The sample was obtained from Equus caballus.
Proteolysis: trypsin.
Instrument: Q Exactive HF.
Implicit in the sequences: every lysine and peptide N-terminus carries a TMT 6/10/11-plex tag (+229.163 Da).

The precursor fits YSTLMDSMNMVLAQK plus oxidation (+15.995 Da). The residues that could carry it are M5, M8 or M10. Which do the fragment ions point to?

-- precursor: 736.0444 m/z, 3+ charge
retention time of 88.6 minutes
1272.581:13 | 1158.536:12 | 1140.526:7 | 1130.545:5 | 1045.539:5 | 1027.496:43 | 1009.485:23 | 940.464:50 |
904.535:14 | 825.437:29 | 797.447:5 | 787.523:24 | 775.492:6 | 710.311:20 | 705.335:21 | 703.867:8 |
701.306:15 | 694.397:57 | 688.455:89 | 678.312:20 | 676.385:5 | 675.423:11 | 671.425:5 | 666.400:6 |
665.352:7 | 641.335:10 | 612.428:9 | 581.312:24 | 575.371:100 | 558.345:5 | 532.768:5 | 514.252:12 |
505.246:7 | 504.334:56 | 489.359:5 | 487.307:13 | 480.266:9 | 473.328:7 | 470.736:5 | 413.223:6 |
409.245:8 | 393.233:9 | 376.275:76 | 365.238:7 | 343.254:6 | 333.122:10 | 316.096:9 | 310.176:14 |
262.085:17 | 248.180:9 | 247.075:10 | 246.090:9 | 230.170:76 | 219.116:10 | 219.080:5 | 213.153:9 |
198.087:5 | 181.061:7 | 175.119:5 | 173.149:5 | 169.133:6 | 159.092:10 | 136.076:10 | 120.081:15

The ions b8 at 1158.536 and b9 at 1272.581 fit M10 and not M8. On the basis of b5 at 825.437, b6 at 940.464 and b7 at 1027.496, the site that fits is M10, not M5. The position is M10, as in YSTLMDSMNM[+15.9949]VLAQK.

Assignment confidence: high, 99%
What each peak is: 136.076 Y immonium, 219.080 int SM, 230.170 tag ion, 246.090 int MN, 247.075 int MD, 262.085 int NM[+15.9949], 333.122 int SMN, 365.238 a1, 376.275 y1, 393.233 b1, 480.266 b2, 487.307 y2-NH3, 504.334 y2, 558.345 y3-NH3, 575.371 y3, 581.312 b3, 666.400 a4, 671.425 y4-NH3, 676.385 b4-H2O, 688.455 y4, 694.397 b4, 787.523 y5, 797.447 a5, 825.437 b5, 940.464 b6, 1009.485 b7-H2O, 1027.496 b7, 1130.545 a8, 1140.526 b8-H2O, 1158.536 b8, 1272.581 b9